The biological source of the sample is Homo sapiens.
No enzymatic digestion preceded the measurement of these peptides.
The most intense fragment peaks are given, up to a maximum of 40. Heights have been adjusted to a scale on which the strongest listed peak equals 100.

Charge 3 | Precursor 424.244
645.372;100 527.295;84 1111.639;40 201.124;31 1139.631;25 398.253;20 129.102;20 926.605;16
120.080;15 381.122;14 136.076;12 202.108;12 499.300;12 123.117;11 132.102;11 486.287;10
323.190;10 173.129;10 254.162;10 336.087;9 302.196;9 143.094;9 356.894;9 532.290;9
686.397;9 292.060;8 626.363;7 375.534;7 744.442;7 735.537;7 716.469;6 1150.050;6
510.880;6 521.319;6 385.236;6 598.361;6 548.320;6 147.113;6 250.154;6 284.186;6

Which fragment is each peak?
132.102,y1+
548.320,y4+
645.372,y5+
323.190,y5++
744.442,y6+
398.253,b3+
527.295,b4+
626.363,b5+
1139.631,b9+
499.300,a4+
1111.639,a9+
254.162,internal-PR
136.076,immonium Y

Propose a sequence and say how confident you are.
RQLEVPRPYI (0.99)

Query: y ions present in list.
y1, y4, y5 and y6.

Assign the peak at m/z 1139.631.
m/z 1139.631 is b9+: the first 9 residues (RQLEVPRPY), charge 1+.

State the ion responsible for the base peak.
The peak at m/z 645.372 belongs to y5+, i.e. the last 5 residues (PRPYI), charge 1+.

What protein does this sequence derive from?
Receptor-type tyrosine-protein phosphatase S (PTPRS, Q13332), residues 1200 to 1209.